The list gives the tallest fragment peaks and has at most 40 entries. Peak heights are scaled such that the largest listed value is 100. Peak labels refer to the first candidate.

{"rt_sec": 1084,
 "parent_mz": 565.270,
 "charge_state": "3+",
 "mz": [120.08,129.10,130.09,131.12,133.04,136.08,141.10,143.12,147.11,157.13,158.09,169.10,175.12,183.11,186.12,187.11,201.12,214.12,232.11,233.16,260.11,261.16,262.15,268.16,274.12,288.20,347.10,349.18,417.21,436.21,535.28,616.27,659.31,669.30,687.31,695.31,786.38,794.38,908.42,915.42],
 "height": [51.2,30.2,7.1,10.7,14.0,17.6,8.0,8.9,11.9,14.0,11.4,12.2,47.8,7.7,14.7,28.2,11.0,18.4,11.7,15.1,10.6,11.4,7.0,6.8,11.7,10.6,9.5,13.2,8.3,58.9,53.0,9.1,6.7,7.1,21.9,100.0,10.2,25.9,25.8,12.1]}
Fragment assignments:
ion	m/z
y6	695.31
y4	436.21
y5	535.28
y1	175.12
internal VS	187.11
y7	794.38
y8	908.42
b7	687.31
internal VN	214.12
internal VN-CO	186.12
C(cam) immonium	133.04
y3	349.18
internal VS-H2O	169.10
internal VC[Carbamidomethyl]-CO	232.11
b2	274.12
y1-NH3	158.09
internal VC[Carbamidomethyl]	260.11
b8	786.38
internal C[Carbamidomethyl]EG	347.10
b6	616.27
b7-H2O	669.30
y2	262.15
a7	659.31
Candidates, best first:
1) LC[Carbamidomethyl]EGVGAVNVC[Carbamidomethyl]VSSSR | 0.99
Share of listed intensity explained: 69%
Backbone bonds with an ion: 11 of 15

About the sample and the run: The material is from Mus musculus. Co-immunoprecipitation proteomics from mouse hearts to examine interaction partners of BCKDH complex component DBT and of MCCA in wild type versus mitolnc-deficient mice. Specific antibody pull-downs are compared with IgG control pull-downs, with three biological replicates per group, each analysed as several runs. Experimental condition: genotype: wild type; treatment: anti-MCCA antibody pull-down. Digestion of the proteins employed trypsin. Instrument = Q Exactive; fragmentation = HCD.